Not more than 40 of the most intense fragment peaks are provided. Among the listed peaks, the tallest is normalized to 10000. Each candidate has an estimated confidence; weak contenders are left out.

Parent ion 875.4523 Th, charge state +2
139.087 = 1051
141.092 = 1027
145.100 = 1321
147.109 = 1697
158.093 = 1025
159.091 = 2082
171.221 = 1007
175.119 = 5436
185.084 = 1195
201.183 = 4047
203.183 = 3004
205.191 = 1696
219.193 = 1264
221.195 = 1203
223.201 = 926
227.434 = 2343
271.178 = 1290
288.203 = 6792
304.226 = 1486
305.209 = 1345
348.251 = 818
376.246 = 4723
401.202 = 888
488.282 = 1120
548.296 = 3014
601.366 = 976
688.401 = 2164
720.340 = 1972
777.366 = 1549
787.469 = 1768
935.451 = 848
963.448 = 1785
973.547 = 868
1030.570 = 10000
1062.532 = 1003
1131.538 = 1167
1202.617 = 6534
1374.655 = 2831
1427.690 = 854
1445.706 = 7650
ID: [+304.2054]-AGDGDGWVSLAELR (prob. 0.99)
PTMs: an iTRAQ 8-plex tag on the N-terminus
Calculated mass: 1748.9000 Da
Share of listed intensity explained: 64%
Source protein: Reticulocalbin-3 (RCN3, A0A452E684)
Residues whose order the peaks leave open: G2-D3, G4-D5, A11-E12
Interpreted peaks: 1030.570 y9; 288.203 y2; 1202.617 y11; 175.119 y1; 376.246 b1; 548.296 b3; 1374.655 y13; 688.401 y6; 159.091 imm W; 720.340 b5; 963.448 b7; 787.469 y7; 777.366 b6; 271.178 y2-NH3; 1131.538 b9-H2O; 488.282 y4; 158.093 y1-NH3; 601.366 y5; 401.202 int(SLAE); 973.547 y8; 935.451 a7; 348.251 a1

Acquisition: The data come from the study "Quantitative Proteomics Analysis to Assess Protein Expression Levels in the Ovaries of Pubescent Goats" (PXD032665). The analysed material came from Capra hircus. Sample conditions: strain: Anhui white goat; material: ovary; itraq mix: prepubertal and pubertal ovaries. Enzyme: trypsin. The instrument in this experiment was Q Exactive HF.